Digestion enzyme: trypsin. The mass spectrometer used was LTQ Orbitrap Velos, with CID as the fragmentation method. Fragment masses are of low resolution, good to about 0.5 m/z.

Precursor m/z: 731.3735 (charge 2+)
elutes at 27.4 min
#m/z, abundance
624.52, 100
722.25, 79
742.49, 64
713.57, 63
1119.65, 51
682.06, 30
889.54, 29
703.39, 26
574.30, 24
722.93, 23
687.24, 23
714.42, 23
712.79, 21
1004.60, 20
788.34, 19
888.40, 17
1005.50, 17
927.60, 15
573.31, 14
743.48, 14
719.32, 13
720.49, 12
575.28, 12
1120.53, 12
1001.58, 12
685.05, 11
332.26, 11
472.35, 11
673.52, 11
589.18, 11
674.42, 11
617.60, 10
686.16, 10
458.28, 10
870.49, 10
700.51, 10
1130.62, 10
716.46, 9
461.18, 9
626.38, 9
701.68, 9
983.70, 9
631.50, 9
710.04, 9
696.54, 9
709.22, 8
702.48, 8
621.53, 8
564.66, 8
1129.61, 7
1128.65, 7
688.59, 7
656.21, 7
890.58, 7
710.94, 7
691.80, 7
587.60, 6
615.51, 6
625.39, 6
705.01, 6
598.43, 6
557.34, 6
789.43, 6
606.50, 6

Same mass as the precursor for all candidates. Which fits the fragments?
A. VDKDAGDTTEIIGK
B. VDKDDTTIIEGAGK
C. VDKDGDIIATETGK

It's B: VDKDDTTIIEGAGK.

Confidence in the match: 99%
Peak annotations:
332.26	y4
458.28	b4
461.18	y5
557.34	y6-NH3
573.31	b5
574.30	y6
575.28	y6 isotope
615.51	y12-H2O^2
624.52	y12^2
656.21	b6-H2O
682.06	y13^2
687.24	y7
722.25	precursor-H2O^2
788.34	y8
789.43	y8 isotope
870.49	b8-H2O
888.40	b8
889.54	y9
890.58	y9 isotope
1001.58	b9
1004.60	y10
1119.65	y11
1120.53	y11 isotope
1130.62	b10